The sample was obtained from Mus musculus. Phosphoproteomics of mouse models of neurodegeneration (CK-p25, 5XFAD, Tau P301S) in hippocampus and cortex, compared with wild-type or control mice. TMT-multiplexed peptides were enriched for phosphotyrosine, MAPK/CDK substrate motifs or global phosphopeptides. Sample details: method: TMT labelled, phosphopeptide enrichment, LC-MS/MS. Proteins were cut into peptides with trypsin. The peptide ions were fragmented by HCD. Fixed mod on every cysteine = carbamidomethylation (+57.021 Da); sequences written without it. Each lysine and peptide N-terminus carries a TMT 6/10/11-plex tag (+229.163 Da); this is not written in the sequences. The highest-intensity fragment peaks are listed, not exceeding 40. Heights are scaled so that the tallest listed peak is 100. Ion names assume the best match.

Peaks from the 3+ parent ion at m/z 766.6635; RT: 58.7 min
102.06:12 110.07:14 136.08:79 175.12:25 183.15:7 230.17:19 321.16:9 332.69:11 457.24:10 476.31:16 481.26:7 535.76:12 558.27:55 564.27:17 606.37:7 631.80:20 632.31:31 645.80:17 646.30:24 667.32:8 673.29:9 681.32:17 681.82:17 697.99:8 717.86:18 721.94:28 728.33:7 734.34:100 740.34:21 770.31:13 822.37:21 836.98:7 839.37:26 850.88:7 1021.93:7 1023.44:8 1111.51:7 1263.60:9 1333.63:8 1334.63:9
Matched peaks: y1 +R = 175.12, y4 +GYY = 558.27, y5 +D = 673.29, b3^2 +YRD = 332.69, b6^2 +NYE = 535.76, b7^2 +G = 564.27, b8^2 +Y = 645.80, b9^2 +A = 681.32, y2-NH3 = 321.16, y7-H3PO4 = 839.37, imm(E) = 102.06, imm(Y) = 136.08, cleaved tag = 230.17, b8^2 13C = 646.30, b9^2 13C = 681.82
Likeliest peptide: YRDNYEGYAPS[Phospho]DGYYR
Confidence: 99%
Alternative assignments: none close
Mods: phosphorylation on S11
Molecular formula: C97[13C]4H138N24[15N]O35P
Explained intensity: 47%
Bond coverage: 8 of 15
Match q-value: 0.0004
Source protein: Synaptic vesicle glycoprotein 2B (Sv2b, Q8BG39)